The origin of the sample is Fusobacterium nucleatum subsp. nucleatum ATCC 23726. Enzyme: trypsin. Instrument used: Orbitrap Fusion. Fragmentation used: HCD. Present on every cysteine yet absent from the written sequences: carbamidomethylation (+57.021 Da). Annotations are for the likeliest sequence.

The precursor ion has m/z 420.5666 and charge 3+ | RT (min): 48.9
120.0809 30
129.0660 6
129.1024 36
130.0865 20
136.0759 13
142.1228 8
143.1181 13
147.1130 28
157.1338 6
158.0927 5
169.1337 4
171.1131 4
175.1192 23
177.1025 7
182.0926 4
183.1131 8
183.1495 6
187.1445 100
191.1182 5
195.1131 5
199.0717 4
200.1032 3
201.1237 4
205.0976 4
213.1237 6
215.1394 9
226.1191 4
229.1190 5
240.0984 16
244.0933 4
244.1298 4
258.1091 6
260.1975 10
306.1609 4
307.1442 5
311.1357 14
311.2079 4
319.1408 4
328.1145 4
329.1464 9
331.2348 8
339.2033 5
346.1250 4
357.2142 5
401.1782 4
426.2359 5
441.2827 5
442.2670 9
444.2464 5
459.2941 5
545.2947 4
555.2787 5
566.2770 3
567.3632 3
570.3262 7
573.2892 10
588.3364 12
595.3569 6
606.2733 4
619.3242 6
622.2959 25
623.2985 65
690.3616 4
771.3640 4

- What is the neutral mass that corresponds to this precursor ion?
  Applying (m/z − 1.00728) × 3 yields 1258.678 Da.

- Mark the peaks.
  147.1130	y1 +K
260.1975	y2 +I
331.2348	y3 +A
459.2941	y4 +Q
588.3364	y5 +E
357.2142	b3 +KVE
444.2464	b4 +S
573.2892	b5 +E
129.1024	y1-H2O
130.0865	y1-NH3
441.2827	y4-H2O
442.2670	y4-NH3
570.3262	y5-H2O
339.2033	b3-H2O
426.2359	b4-H2O
555.2787	b5-H2O
545.2947	a5
311.1357	int EQA-H2O
328.1145	int ESE-H2O
329.1464	int EQA
346.1250	int ESE

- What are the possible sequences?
  KVESEVEQAIK 99%

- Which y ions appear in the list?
  y1, y2, y3, y4 and y5.

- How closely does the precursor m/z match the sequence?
  Taking 420.5662 as the calculated m/z, the error equals +0.9 ppm.